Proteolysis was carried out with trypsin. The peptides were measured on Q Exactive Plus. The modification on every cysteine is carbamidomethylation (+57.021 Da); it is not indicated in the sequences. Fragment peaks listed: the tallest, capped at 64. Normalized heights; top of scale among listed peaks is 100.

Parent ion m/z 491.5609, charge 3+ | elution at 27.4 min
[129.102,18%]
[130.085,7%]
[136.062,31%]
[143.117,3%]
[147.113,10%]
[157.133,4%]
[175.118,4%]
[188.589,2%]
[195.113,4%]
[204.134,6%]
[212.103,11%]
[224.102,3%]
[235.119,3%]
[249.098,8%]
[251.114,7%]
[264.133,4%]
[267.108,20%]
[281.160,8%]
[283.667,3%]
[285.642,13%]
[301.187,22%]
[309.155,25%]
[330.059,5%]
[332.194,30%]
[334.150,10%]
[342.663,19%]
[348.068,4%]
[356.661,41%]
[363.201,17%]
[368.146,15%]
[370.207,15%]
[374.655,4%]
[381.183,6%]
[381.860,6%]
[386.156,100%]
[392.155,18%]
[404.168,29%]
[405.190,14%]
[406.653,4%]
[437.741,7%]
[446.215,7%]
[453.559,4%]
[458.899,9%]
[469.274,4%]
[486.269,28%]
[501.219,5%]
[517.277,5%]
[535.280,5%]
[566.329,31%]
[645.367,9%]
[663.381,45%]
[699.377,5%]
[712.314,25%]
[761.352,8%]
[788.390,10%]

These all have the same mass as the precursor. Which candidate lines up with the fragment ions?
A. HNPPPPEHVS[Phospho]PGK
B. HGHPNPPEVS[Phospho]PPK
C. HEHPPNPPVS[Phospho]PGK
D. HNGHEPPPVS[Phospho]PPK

C. Matched b and y ions by option: 4 for A, 1 for B, 12 for C and 1 for D.

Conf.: 99%
Peak labels: 147.113: y1; 204.134: y2; 301.187: y3; 761.352: y7; 381.183: y7(2+); 267.108: b2; 404.168: b3; 501.219: b4; 251.114: b4(2+); 712.314: b6; 356.661: b6(2+); 405.190: b7(2+); 129.102: y1-18; 130.085: y1-17; 370.207: y4-98; 469.274: y5-98; 566.329: y6-98; 283.667: y6-98(2+); 663.381: y7-98; 332.194: y7-98(2+); 437.741: y9-98(2+); 486.269: y10-98(2+); 249.098: b2-18; 386.156: b3-18; 458.899: precursor-98(3+); 195.113: int. PP; 212.103: int. PN; 235.119: int. HP; 309.155: int. PPN; 446.215: int. HPPN